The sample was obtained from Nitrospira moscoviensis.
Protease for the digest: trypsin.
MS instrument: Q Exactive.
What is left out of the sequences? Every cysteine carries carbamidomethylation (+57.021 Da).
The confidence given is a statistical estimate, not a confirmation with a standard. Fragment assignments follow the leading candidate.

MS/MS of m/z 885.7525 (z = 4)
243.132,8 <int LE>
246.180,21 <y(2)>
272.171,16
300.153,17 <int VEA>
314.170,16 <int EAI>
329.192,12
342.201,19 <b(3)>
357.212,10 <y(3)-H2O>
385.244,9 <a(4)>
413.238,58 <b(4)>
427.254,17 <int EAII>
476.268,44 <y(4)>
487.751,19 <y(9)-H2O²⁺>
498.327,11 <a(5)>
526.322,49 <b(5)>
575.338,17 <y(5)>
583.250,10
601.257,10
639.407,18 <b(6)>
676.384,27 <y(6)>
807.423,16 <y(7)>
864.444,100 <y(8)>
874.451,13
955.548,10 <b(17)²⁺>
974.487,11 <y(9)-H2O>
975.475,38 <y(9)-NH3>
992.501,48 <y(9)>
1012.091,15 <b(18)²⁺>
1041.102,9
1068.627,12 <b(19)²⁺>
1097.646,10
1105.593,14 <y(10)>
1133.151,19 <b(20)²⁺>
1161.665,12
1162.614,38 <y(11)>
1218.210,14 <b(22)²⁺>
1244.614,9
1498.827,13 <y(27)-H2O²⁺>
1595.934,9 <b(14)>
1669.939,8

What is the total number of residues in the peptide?
Number of residues: 32.

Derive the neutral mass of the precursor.
In daltons, 3538.981, from (m/z − 1.00728) × 4.

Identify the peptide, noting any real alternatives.
LVEAIIKPFKLDEVKDALLEIGIQGMTVTEVK
Confidence in the match: 0.99

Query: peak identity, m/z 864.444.
For m/z 864.444, the assignment is y(8): the last 8 residues (GMTVTEVK), charge 1+.